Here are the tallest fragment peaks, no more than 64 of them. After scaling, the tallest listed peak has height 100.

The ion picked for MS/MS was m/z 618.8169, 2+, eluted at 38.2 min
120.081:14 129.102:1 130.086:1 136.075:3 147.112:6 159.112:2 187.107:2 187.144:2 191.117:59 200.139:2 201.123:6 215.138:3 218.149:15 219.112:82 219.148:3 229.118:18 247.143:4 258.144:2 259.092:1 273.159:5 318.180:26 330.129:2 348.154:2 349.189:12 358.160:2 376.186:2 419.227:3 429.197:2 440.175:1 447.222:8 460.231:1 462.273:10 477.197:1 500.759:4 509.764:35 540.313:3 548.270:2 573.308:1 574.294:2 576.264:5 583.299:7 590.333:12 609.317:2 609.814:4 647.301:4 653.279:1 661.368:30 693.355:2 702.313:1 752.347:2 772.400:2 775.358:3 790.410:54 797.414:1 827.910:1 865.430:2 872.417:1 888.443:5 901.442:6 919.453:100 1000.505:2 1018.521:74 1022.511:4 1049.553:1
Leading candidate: AFVEEAQLMAK [secure]
Chemical formula: C55H89N13O17S; Calculated monoisotopic mass: 1235.6220 Da; Precursor mass error: -2.2 ppm; Bonds covered: 10 of 10; Observed mass: 1235.619 Da
Fragment assignments: {"y1 +K": 147.112, "y2 +A": 218.149, "y3 +M": 349.189, "y4 +L": 462.273, "y5 +Q": 590.333, "y6 +A": 661.368, "y7 +E": 790.410, "y8 +E": 919.453, "y8^2": 460.231, "y9 +V": 1018.521, "y9^2": 509.764, "y10^2 +F": 583.299, "b2 +AF": 219.112, "b3 +V": 318.180, "b4 +E": 447.222, "b5 +E": 576.264, "b6 +A": 647.301, "b7 +Q": 775.358, "b8 +L": 888.443, "y1-H2O": 129.102, "y1-NH3": 130.086, "y2-H2O": 200.139, "y2-NH3": 201.123, "y5-NH3": 573.308, "y7-H2O": 772.400, "y8-H2O": 901.442, "y9-H2O": 1000.505, "y9-H2O^2": 500.759, "y10-H2O^2": 574.294, "a2": 191.117, "a4": 419.227, "a5": 548.270, "precursor-H2O^2": 609.814, "int. FV-CO": 219.148, "int. VE": 229.118, "int. FV": 247.143, "int. EE": 259.092, "int. EEA": 330.129, "int. VEE": 358.160, "int. FVE": 376.186, "int. VEEA": 429.197, "immonium F": 120.081}

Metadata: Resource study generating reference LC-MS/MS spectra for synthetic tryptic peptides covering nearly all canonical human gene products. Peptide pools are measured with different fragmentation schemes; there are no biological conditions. Recorded for this sample: run type: standard. Fragmentation mode: HCD. Origin: chemical peptide synthesis.